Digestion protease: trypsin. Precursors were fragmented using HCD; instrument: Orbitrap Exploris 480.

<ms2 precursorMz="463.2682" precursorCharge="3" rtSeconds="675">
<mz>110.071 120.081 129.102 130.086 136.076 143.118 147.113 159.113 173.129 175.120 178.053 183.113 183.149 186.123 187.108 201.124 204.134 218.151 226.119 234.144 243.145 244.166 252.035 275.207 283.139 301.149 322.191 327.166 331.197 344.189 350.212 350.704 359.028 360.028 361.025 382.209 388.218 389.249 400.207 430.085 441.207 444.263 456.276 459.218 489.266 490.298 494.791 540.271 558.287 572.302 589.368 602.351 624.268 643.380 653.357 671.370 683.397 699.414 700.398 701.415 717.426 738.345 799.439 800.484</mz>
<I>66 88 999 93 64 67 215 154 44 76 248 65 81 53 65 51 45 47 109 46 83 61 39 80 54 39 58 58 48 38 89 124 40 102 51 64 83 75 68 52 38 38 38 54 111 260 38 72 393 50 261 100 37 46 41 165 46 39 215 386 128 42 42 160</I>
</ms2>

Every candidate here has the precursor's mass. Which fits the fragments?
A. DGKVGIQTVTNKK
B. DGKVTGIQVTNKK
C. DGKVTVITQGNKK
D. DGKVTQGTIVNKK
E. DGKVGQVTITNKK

Answer: B
Matching b and y ions: 8 for A, 12 for B, 6 for C, 6 for D and 6 for E.

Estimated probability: 0.99
What each peak is:
- 129.102: y1-H2O+
- 130.086: y1-NH3+
- 147.113: y1+
- 275.207: y2+
- 283.139: b3-H2O+
- 301.149: b3+
- 350.212: y6-H2O++
- 350.704: y6-NH3++
- 382.209: b4-H2O+
- 389.249: y3+
- 444.263: y8++
- 490.298: y4+
- 494.791: y9++
- 540.271: b6-H2O+
- 558.287: b6+
- 589.368: y5+
- 643.380: a7+
- 653.357: b7-H2O+
- 671.370: b7+
- 699.414: y6-H2O+
- 700.398: y6-NH3+
- 717.426: y6+
- 799.439: b8+